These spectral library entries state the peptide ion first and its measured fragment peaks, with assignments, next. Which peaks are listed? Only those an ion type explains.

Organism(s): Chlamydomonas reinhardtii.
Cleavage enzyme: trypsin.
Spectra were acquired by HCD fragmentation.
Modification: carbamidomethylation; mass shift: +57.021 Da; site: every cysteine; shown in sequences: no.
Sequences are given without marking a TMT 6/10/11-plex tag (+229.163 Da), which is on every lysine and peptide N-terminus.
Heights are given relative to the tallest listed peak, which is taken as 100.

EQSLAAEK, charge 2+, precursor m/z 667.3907
230.169 -- 100 whole tag;
376.274 -- 56 y1;
359.211 -- 52 b1;
758.422 -- 49 b5;
647.390 -- 48 y4;
574.301 -- 47 b3;
687.385 -- 44 b4;
576.353 -- 40 y3;
829.458 -- 32 b6;
487.270 -- 32 b2;
847.506 -- 29 y6;
505.316 -- 28 y2;
958.499 -- 27 b7;
331.216 -- 26 a1;
975.565 -- 24 y7;
760.474 -- 20 y5;
659.390 -- 18 a4;
546.307 -- 13 a3;
658.382 -- 13 precursor-H2O^2;
459.275 -- 9 a2;
669.374 -- 9 b4-H2O;
658.874 -- 9 precursor-NH3^2;
556.289 -- 6 b3-H2O;
730.427 -- 5 a5;
930.506 -- 5 a7;
957.553 -- 3 y7-H2O;
801.465 -- 3 a6;
487.305 -- 2 y2-H2O;
329.180 -- 1 internal QSL;
216.097 -- 1 internal QS;
359.246 -- 1 y1-NH3;
198.086 -- 1 internal QS-H2O
Chance of being right: 0.99